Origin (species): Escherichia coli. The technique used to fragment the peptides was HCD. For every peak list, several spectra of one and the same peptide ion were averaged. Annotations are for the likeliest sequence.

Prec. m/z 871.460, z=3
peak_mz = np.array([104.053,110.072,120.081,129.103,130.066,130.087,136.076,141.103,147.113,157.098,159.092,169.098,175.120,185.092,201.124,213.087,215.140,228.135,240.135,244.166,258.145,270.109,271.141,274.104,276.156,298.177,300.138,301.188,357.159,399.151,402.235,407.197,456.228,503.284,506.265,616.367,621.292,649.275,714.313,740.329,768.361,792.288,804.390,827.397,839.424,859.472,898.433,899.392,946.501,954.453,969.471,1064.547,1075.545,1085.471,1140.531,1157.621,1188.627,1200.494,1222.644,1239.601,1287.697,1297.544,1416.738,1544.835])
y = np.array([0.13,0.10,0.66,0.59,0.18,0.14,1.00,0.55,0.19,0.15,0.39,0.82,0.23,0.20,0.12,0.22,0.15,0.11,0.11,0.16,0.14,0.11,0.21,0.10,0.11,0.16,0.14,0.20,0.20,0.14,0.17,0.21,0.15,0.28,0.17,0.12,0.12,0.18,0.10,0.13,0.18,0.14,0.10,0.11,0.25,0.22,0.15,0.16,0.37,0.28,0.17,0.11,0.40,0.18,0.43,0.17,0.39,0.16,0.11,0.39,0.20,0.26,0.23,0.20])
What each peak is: 104.05: immonium M, 129.10: y1-H2O, 130.09: y1-NH3, 141.10: a2, 147.11: y1, 157.10: GV internal, 159.09: immonium W, 169.10: b2, 215.14: IT internal, 240.14: KE-H2O internal, 244.17: y2, 258.15: KE internal, 274.10: ESG internal, 300.14: b3, 301.19: y3, 357.16: b4, 402.24: y4, 456.23: b5, 503.28: y5, 616.37: y6, 714.31: b7, 827.40: b8, 859.47: y8, 898.43: b9, 946.50: y9, 969.47: b10, 1075.55: y10, 1188.63: y11, 1222.64: y23++, 1287.70: y12, 1416.74: y13, 1544.84: y14
Possible identities: {"PAMGVEELAAVKEVLESGWITTGPK": "99%"}
PTMs: none; Calculated mass: 2611.3567 Da; Cleavages seen: 21 of 24; Order not fixed by the main ion series: P1-A2, G18-W19